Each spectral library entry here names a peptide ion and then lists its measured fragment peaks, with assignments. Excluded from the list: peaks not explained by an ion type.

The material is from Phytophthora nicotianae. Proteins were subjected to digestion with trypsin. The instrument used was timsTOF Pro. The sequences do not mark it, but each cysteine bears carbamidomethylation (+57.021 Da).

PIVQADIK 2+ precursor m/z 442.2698
ion 260.200: 68 = y2,
ion 310.217: 61 = b3,
ion 375.226: 39 = y3,
ion 429.242: 50 = y4-NH3,
ion 438.271: 47 = b4,
ion 446.264: 105 = y4,
ion 574.324: 298 = y5,
ion 606.329: 210 = b6-H2O,
ion 624.335: 321 = b6,
ion 656.361: 34 = y6-NH3,
ion 673.390: 1000 = y6,
ion 786.474: 453 = y7
Reliability: confident, 99%